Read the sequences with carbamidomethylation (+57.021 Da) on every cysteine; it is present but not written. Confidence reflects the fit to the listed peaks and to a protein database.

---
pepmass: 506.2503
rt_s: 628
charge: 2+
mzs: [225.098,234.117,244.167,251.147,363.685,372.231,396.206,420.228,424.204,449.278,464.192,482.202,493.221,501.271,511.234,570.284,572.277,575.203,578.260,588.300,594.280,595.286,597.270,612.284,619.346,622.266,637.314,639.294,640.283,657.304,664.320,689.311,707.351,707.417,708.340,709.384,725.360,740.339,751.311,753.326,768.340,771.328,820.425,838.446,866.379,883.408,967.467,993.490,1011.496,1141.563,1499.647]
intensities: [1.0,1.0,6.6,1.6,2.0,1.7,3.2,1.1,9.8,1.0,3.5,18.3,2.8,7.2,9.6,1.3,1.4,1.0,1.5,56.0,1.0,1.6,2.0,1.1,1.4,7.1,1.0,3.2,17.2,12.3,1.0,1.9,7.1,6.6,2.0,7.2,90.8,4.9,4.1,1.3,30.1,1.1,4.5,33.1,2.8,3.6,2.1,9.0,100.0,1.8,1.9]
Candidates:
* [+42.0106]-MIHSEQPK	99%
Theoretical neutral mass: 1010.4855 Da
Bond coverage: 6 of 7
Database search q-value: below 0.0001
Observed mass: 1010.486 Da
Order taken from the database: P7-K8
Fragment ions:
244.17	y2
372.23	y3
501.27	y4
588.30	y5
725.36	y6
838.45	y7
424.20	b3
511.23	b4
640.28	b5
768.34	b6
570.28	y5-H2O
707.35	y6-H2O
708.34	y6-NH3
820.43	y7-H2O
493.22	b4-H2O
622.27	b5-H2O
751.31	b6-NH3
396.21	a3
612.28	a5
740.34	a6
1011.50	prec
225.10	internal HS
482.20	internal HSEQ

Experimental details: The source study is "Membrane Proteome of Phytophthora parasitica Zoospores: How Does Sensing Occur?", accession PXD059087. The sample was prepared from Phytophthora nicotianae. Sample details: material: zoospore flagella membrane fraction; time: zoospore stage; medium: V8 liquid medium, then 2% water agar for 7 days, zoospores released in water; extract: membrane-enriched (Mem-PER), SDS-PAGE gel band in-gel tryptic digest. Digestion: trypsin. Data acquired on timsTOF Pro.